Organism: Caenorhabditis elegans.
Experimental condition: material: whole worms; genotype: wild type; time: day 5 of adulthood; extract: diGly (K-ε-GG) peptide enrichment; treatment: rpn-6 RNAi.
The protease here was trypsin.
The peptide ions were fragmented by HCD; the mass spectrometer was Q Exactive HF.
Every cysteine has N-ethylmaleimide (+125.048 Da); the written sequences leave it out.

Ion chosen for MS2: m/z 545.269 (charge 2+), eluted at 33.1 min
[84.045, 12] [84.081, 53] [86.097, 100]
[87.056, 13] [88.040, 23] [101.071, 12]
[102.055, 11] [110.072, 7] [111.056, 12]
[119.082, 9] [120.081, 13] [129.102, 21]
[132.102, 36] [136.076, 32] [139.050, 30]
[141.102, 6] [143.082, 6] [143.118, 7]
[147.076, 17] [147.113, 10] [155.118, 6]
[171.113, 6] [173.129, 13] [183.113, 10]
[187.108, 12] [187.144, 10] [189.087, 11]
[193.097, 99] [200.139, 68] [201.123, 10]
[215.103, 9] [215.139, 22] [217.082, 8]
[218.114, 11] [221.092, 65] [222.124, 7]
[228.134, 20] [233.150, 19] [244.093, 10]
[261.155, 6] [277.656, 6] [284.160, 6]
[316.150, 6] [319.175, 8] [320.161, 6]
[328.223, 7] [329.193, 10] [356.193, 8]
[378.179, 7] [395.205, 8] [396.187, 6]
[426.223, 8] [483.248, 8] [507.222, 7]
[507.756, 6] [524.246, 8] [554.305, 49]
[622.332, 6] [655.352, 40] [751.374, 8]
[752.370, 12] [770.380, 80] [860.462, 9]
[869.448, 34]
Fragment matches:
imm Q-NH3: 84.045
imm D: 88.040
imm Q: 101.071
imm Y: 136.076
a2+: 193.097
b2+: 221.092
y5++: 277.656
internal-VDT: 316.150
y6-H2O++: 319.175
b3+: 320.161
y3+: 329.193
y8-H2O++: 426.223
y9-H2O++: 507.756
y5+: 554.305
y6+: 655.352
y7-H2O+: 752.370
y7+: 770.380
y8+: 869.448
Best match: GYVDTPQGPR
Probability correct: 99%
Mods: none
Molecular formula: C47H72N14O16
Calculated mass: 1088.5251 Da
Matched intensity: 42%
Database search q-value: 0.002
Organism: Caenorhabditis elegans
Neutral mass: 1088.523 Da
Specificity: one end was not made by the enzyme
Residues the ladder does not order: G1-Y2, P6-Q7, G8-R10